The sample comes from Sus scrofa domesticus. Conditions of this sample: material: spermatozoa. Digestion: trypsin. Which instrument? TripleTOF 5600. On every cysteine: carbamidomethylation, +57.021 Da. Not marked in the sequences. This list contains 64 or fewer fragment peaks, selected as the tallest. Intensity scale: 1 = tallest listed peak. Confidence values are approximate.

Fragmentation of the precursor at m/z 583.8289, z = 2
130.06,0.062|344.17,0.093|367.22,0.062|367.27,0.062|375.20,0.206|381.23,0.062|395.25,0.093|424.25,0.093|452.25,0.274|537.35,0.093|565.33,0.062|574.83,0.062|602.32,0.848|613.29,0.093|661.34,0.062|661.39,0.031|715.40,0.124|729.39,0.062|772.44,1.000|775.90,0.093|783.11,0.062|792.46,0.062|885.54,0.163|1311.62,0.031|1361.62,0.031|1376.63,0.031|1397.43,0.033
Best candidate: (-17.03)-QGLLGINIAER - 90%
Modifications: cyclisation to pyroglutamate on the N-terminus | Error: -1.9 ppm | Intensity explained: 69% | Bonds covered: 4 of 10 | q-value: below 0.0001 | Precursor neutral mass: 1165.643 Da
Interpreted peaks: y7 = 772.44, y5 = 602.32, b5 = 452.25, y3 = 375.20, y6 = 715.40, a5 = 424.25, b6 = 565.33, precursor-H2O 2+ = 574.83, b8 = 792.46